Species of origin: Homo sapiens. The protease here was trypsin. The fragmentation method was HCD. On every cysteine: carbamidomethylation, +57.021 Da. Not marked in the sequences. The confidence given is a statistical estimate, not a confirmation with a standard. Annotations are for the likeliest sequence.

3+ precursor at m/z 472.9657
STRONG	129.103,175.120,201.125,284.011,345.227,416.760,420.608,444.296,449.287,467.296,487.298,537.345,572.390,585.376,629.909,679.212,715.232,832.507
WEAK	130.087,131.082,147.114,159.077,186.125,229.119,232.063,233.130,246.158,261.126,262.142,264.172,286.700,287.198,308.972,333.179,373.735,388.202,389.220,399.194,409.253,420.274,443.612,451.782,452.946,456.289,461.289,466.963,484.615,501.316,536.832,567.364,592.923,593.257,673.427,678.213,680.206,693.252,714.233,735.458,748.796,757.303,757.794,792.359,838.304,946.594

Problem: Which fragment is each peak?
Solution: 131.082 = a2, 159.077 = b2, 175.120 = y1, 186.125 = GK internal, 233.130 = PY-CO internal, 246.158 = y2, 261.126 = PY internal, 286.700 = y5²⁺, 345.227 = y3, 389.220 = PYK internal, 416.760 = y7²⁺, 420.274 = y11³⁺, 444.296 = y4, 449.287 = y12³⁺, 466.963 = precursor-H2O³⁺, 487.298 = b9²⁺, 536.832 = b10²⁺, 537.345 = y9²⁺, 567.364 = b6-H2O, 572.390 = y5, 585.376 = b6, 629.909 = y11²⁺, 673.427 = y12²⁺, 735.458 = y6, 832.507 = y7

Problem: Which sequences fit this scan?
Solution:
#1 ASGKKIPYKVVAR 0.99